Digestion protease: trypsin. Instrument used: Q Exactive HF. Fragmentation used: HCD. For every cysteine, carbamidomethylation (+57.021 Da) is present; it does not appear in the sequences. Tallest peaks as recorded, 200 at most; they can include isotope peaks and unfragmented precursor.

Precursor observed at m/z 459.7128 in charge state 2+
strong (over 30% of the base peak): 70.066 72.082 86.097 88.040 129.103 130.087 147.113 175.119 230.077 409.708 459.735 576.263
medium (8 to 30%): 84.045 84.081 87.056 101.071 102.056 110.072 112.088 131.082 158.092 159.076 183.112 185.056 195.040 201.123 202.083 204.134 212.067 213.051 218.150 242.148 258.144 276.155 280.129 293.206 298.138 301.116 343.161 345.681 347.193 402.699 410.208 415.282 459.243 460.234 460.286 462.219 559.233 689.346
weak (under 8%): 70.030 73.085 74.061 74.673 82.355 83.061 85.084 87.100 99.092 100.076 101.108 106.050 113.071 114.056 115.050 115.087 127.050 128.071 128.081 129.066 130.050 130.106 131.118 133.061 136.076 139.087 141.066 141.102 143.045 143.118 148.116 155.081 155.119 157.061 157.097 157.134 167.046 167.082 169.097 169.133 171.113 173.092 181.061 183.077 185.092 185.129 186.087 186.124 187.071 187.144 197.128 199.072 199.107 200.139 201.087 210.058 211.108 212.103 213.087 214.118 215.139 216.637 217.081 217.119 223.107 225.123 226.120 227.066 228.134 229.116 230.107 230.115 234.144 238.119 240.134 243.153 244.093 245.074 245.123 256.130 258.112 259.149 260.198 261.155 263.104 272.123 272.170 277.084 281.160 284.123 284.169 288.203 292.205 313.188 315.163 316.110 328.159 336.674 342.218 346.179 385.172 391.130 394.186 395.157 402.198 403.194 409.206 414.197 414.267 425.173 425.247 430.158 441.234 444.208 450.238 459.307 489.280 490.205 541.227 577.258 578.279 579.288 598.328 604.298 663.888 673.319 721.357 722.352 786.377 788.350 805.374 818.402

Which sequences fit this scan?
DNINDAEK (0.99)

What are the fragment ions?
  84.045 imm. E-H2O
  84.081 imm. K-NH3
  85.084 imm. K-NH3 isotope
  86.097 imm. L/I
  87.056 imm. N
  87.100 imm. L/I isotope
  88.040 a1+
  101.108 imm. K
  102.056 imm. E
  129.103 y1-H2O+
  130.087 y1-NH3+
  130.106 y1-H2O+ isotope
  147.113 y1+
  148.116 y1+ isotope
  202.083 a2+
  212.067 b2-H2O+
  213.051 b2-NH3+
  230.077 b2+
  258.144 y2-H2O+
  259.149 y2-H2O+ isotope
  276.155 y2+
  301.116 internal NDA
  315.163 a3+
  343.161 b3+
  347.193 y3+
  402.198 y7++
  414.197 internal INDA
  430.158 internal NDAE
  444.208 y4-H2O+
  462.219 y4+
  559.233 y5-NH3+
  576.263 y5+
  689.346 y6+

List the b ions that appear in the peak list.
b2 and b3.

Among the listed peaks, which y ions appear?
y1, y2, y3, y4, y5, y6 and y7.

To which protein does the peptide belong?
ABC transporter domain-containing protein (abcf-3, Q20306, Caenorhabditis elegans), residues 279 to 286.

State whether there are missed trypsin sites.
Missed sites: 0.